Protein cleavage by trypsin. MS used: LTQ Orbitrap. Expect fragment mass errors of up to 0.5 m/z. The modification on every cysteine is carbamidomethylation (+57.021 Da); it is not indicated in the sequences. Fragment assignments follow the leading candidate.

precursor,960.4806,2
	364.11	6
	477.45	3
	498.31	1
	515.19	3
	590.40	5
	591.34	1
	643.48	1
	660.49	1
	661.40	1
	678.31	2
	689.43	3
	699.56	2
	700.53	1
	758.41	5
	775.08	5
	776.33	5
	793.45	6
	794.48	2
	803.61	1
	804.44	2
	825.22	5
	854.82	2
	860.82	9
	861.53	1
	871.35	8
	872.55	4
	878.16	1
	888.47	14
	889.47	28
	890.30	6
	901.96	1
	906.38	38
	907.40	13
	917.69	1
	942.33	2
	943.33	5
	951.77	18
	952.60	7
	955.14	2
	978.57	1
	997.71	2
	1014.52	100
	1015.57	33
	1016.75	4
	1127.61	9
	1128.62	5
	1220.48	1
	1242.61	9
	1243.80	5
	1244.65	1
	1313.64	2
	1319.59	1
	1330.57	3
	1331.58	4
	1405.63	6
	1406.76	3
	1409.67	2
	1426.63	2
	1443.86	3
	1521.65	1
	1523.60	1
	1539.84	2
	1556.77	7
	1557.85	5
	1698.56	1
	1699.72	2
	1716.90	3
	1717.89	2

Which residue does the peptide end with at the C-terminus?
It is lysine (K).

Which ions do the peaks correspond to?
364.11 -> y3; 590.40 -> y5; 689.43 -> y6; 1014.52 -> y9; 1127.61 -> y10; 1242.61 -> y11; 1405.63 -> y12; 860.82 -> y15^2+; 515.19 -> b5; 678.31 -> b6; 793.45 -> b7; 906.38 -> b8; 1330.57 -> b12; 1443.86 -> b13; 1556.77 -> b14; 1716.90 -> b15; 776.33 -> b7-NH3; 888.47 -> b8-H2O; 889.47 -> b8-NH3; 1313.64 -> b12-NH3; 1426.63 -> b13-NH3; 1539.84 -> b14-NH3; 951.77 -> parent-H2O^2+; 591.34 -> y5 M+1; 794.48 -> b7 M+1; 890.30 -> b8-NH3 M+1; 907.40 -> b8 M+1; 1015.57 -> y9 M+1; 1128.62 -> y10 M+1; 1243.80 -> y11 M+1; 1406.76 -> y12 M+1; 1557.85 -> b14 M+1; 1717.89 -> b15 M+1

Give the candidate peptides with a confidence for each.
SLANEYDIPNNVLLCGK
ID confidence: secure

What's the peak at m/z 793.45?
The m/z 793.45 peak is b7, meaning the first 7 residues (SLANEYD), charge 1+.

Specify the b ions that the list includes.
b5, b6, b7, b8, b12, b13, b14 and b15.